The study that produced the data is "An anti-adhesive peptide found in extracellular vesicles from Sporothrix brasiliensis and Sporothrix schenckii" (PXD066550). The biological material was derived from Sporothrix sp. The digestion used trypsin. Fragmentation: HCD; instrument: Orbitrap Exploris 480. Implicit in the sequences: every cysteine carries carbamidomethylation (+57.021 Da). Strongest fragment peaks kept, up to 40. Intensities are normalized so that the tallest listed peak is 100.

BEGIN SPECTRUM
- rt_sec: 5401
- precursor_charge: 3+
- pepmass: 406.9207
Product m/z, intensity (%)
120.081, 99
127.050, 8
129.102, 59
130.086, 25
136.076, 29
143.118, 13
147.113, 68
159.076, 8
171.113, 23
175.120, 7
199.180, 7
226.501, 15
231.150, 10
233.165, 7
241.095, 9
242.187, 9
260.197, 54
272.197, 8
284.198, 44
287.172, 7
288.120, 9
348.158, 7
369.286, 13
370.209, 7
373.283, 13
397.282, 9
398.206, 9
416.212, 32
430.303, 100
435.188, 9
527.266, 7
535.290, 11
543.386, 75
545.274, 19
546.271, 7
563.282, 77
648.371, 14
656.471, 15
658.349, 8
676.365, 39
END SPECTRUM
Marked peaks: 147.113 = y1; 260.197 = y2; 373.283 = y3; 430.303 = y4; 543.386 = y5; 272.197 = y5++; 656.471 = y6; 287.172 = b3; 416.212 = b4; 563.282 = b5; 676.365 = b6; 129.102 = y1-H2O; 130.086 = y1-NH3; 242.187 = y2-H2O; 398.206 = b4-H2O; 545.274 = b5-H2O; 658.349 = b6-H2O; 535.290 = a5; 648.371 = a6; 143.118 = int(LG-CO); 159.076 = int(SA); 171.113 = int(LG); 284.198 = int(LLG); 288.120 = int(SAE); 348.158 = int(AEF); 397.282 = int(LLGL); 435.188 = int(SAEF); 120.081 = imm. F
ID: KSAEFLLGLLK, confident
Mods: none; Formula: C58H99N13O15; Explained intensity: 87%; Bond coverage: 8 of 10; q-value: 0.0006; Measured neutral mass: 1217.740 Da; Residues whose order the peaks leave open: K1-A3